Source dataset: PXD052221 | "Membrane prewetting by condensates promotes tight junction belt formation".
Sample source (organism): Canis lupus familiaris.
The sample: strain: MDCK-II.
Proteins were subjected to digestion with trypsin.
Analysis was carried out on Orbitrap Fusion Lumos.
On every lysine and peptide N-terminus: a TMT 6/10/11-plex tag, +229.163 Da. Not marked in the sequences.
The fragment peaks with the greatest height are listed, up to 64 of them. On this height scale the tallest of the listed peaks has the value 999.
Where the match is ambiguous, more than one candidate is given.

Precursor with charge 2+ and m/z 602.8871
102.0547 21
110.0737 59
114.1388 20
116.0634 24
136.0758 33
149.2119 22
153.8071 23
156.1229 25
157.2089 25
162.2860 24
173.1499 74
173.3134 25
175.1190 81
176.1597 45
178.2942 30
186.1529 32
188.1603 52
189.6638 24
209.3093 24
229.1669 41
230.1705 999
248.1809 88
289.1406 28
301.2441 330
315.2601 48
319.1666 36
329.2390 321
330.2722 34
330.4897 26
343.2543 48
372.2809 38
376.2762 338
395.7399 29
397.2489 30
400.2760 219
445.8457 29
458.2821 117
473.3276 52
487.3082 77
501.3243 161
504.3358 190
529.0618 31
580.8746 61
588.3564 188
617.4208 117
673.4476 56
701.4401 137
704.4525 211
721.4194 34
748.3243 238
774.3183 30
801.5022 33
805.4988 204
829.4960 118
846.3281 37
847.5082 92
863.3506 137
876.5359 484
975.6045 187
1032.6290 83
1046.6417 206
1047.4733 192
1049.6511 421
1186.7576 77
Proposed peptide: VATSLQK (prob. 99%)
Mods: only the fixed ones
Precursor mass error: +0.3 ppm
Bond coverage: 6 of 6
Neutral mass: 1203.760 Da
Order taken from the database: none
What each peak is: 376.28 [y1], 504.34 [y2], 617.42 [y3], 704.45 [y4], 805.50 [y5], 876.54 [y6], 329.24 [b1], 400.28 [b2], 501.32 [b3], 588.36 [b4], 701.44 [b5], 829.50 [b6], 487.31 [y2-NH3], 301.24 [a1], 372.28 [a2], 473.33 [a3], 673.45 [a5], 801.50 [a6], 230.17 [whole tag]